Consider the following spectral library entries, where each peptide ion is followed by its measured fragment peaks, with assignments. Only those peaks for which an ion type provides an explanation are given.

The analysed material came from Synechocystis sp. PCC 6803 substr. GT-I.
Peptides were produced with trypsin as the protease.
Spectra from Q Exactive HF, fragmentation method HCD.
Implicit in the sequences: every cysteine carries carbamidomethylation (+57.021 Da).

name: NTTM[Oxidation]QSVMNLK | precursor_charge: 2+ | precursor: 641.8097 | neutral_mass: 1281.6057
- 129.102 (79) [y1-H2O]
- 130.086 (39) [y1-NH3]
- 147.113 (100) [y1]
- 188.103 (12) [a2]
- 216.098 (48) [b2]
- 374.240 (64) [y3]
- 505.282 (19) [y4]
- 819.442 (18) [y7]
- 966.475 (15) [y8]
- 1067.523 (16) [y9]
Estimated confidence: 0.98

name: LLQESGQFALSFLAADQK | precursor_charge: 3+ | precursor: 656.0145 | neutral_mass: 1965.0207
- 147.113 (9) [y1]
- 157.134 (7) [int. AL-CO]
- 183.113 (5) [int. LS-H2O]
- 185.129 (7) [int. AL]
- 199.181 (37) [a2]
- 201.123 (5) [int. LS]
- 207.113 (20) [int. SF-CO]
- 227.175 (20) [b2]
- 233.165 (9) [int. FL-CO]
- 235.108 (12) [int. SF]
- 242.150 (6) [int. LQ]
- 244.093 (5) [int. DQ]
- 257.161 (14) [y2-H2O]
- 258.109 (14) [int. QE]
- 258.145 (28) [y2-NH3]
- 261.160 (5) [int. FL]
- 273.119 (7) [int. SGQ]
- 275.171 (38) [y2]
- 330.181 (6) [int. LSF-H2O]
- 348.192 (9) [int. LSF]
- 355.234 (13) [b3]
- 371.192 (8) [int. LQE]
- 390.198 (31) [y3]
- 402.159 (5) [int. QESG]
- 419.229 (6) [int. FALS]
- 461.235 (46) [y4]
- 484.277 (9) [b4]
- 515.245 (5) [y5-NH3]
- 532.273 (95) [y5]
- 571.310 (5) [b5]
- 628.331 (8) [b6]
- 645.357 (85) [y6]
- 738.380 (5) [b7-H2O]
- 739.366 (8) [b7-NH3]
- 756.389 (51) [b7]
- 792.425 (55) [y7]
- 861.423 (8) [y16-H2O++]
- 879.457 (100) [y8]
- 886.435 (8) [b8-NH3]
- 903.457 (38) [b8]
- 956.484 (6) [b9-H2O]
- 957.471 (8) [b9-NH3]
- 974.494 (36) [b9]
- 992.542 (48) [y9]
- 1063.579 (13) [y10]
- 1156.602 (13) [b11-H2O]
- 1210.647 (7) [y11]
Estimated confidence: 0.99

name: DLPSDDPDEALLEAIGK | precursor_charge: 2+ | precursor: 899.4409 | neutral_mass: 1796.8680
- 129.102 (4) [y1-H2O]
- 147.113 (4) [y1]
- 157.097 (7) [int. PS-CO]
- 185.092 (13) [int. PS]
- 186.124 (4) [y2-H2O]
- 201.124 (26) [a2]
- 204.135 (28) [y2]
- 229.119 (7) [b2]
- 282.108 (7) [int. PSD-H2O]
- 300.119 (20) [int. PSD]
- 317.218 (9) [y3]
- 388.256 (14) [y4]
- 413.167 (2) [int. PDEA]
- 415.146 (69) [int. PSDD]
- 517.298 (10) [y5]
- 526.254 (3) [int. PDEAL]
- 578.316 (7) [y11++]
- 627.225 (6) [int. PSDDPD]
- 630.382 (10) [y6]
- 639.336 (3) [int. PDEALL]
- 743.466 (9) [y7]
- 776.381 (9) [y15-H2O++]
- 785.386 (100) [y15++]
- 814.503 (9) [y8]
- 943.547 (8) [y9]
- 1058.575 (5) [y10]
- 1155.626 (67) [y11]
- 1385.680 (15) [y13]
- 1472.712 (19) [y14]
- 1569.765 (10) [y15]
Estimated confidence: 0.99